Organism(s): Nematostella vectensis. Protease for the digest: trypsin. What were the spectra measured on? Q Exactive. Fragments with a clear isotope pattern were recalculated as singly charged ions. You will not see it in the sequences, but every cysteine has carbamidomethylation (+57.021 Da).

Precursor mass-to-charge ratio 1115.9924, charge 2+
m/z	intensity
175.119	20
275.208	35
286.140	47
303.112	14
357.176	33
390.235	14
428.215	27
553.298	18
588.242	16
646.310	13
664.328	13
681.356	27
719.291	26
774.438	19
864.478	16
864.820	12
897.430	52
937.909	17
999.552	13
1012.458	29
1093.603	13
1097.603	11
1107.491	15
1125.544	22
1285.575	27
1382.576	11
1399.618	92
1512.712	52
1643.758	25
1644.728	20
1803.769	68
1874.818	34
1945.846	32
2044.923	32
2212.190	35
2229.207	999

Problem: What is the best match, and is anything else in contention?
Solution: ADVAACMLNCLDTDQYDKK, 99%

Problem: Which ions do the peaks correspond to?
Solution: y_11 = 1399.62 | y_14 = 1803.77 | y_7 = 897.43 | y_12 = 1512.71 | b_3 = 286.14 | y_2 = 275.21 | y_15 = 1874.82 | b_4 = 357.18 | y_16 = 1945.85 | y_17 = 2044.92 | y_8 = 1012.46 | y_5 = 681.36 | y_10 = 1285.58 | b_5 = 428.22 | b_7 = 719.29 | y_13 = 1643.76 | y_9 = 1125.54 | y_4 = 553.30 | y_15++ = 937.91 | b_6 = 588.24 | parent-NH3++ = 1107.49 | internal AAC = 303.11 | y_3 = 390.24 | y_5-NH3 = 664.33 | y_11-NH3 = 1382.58